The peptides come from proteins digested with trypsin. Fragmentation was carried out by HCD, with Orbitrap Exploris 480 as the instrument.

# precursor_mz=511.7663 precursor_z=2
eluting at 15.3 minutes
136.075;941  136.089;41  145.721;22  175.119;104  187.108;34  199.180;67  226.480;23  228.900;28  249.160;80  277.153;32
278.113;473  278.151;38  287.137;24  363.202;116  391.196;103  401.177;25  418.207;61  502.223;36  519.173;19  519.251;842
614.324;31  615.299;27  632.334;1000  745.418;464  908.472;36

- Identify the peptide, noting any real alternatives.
  1. GGYLITNER (confidence 99%)

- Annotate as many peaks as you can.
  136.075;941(immonium Y)  136.089;41(unknown)  145.721;22(unknown)  175.119;104(y1)  187.108;34(unknown)  199.180;67(unknown)  226.480;23(unknown)  228.900;28(unknown)  249.160;80(internal YL-28)  277.153;32(internal YL)
278.113;473(b3)  278.151;38(unknown)  287.137;24(y2-17)  363.202;116(a4)  391.196;103(b4)  401.177;25(y3-17)  418.207;61(y3)  502.223;36(y4-17)  519.173;19(unknown)  519.251;842(y4)
614.324;31(y5-18)  615.299;27(unknown)  632.334;1000(y5)  745.418;464(y6)  908.472;36(unknown)

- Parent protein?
  FAD-binding protein (CPZ25_013410, A0A4P9CC13), residues 261 to 269.

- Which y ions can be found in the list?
  y1, y3, y4, y5 and y6.